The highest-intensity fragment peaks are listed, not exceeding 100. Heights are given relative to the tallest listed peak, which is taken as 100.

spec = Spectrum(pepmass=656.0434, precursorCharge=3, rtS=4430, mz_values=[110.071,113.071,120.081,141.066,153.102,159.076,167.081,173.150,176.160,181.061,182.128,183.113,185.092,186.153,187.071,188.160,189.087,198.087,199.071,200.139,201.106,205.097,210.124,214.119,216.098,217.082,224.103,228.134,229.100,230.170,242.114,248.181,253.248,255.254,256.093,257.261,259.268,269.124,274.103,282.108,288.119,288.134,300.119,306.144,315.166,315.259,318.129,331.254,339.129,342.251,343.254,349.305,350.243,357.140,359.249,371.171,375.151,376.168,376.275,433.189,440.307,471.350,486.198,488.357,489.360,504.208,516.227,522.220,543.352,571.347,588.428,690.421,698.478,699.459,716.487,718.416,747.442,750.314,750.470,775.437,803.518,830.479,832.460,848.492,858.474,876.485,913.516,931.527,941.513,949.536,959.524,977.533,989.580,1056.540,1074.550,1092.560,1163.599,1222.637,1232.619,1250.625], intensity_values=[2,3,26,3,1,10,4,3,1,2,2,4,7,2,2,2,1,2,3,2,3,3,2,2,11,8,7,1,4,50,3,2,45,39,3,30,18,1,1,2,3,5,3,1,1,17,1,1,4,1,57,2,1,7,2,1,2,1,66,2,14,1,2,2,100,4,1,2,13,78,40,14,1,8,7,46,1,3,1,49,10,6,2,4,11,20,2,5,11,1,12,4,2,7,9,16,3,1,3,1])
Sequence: [TMT6plex]-LPMFGTTDASQVLK[TMT6plex] [confident]
PTMs: a TMT 6/10/11-plex tag on the N-terminus and a TMT 6/10/11-plex tag on K14
Molecular formula: C83[13C]8H150N18[15N]2O25S
Explained intensity: 75%
Cleavages seen: 13 of 13
Stretches of unproven order: none
Identified fragments: 120.081 is immonium F | 141.066 is internal-GT-H2O | 159.076 is internal-GT | 187.071 is internal-DA | 189.087 is internal-TD-CO | 198.087 is internal-SQ-H2O | 199.071 is internal-TD-H2O | 200.139 is internal-QV-CO | 201.106 is internal-PM-CO | 205.097 is internal-FG | 216.098 is internal-SQ | 217.082 is internal-TD | 228.134 is internal-QV | 229.100 is internal-PM | 230.170 is cleaved tag | 256.093 is internal-DAS-H2O | 274.103 is internal-DAS | 288.119 is internal-TDA | 288.134 is internal-FGT-H2O | 300.119 is internal-TTD-H2O | 306.144 is internal-FGT | 315.166 is internal-SQV | 315.259 is a1 | 318.129 is internal-TTD | 343.254 is b1 | 359.249 is y1-NH3 | 375.151 is internal-GTTD | 376.168 is internal-PMF | 376.275 is y1 | 433.189 is internal-PMFG | 440.307 is b2 | 471.350 is y2-H2O | 489.360 is y2 | 543.352 is a3 | 571.347 is b3 | 588.428 is y3 | 690.421 is a4 | 698.478 is y4-H2O | 699.459 is y4-NH3 | 716.487 is y4 | 718.416 is b4 | 747.442 is a5 | 775.437 is b5 | 803.518 is y5 | 848.492 is a6 | 858.474 is b6-H2O | 876.485 is b6 | 949.536 is a7 | 959.524 is b7-H2O | 977.533 is b7 | 989.580 is y7 | 1074.550 is b8-H2O | 1092.560 is b8 | 1163.599 is b9 | 1222.637 is a10 | 1232.619 is b10-H2O | 1250.625 is b10

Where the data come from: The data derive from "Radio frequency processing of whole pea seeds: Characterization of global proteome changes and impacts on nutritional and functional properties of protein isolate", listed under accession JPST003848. The analysed material came from Lathyrus oleraceus subsp. oleraceus. Digestion was done with trypsin. Run on Q Exactive.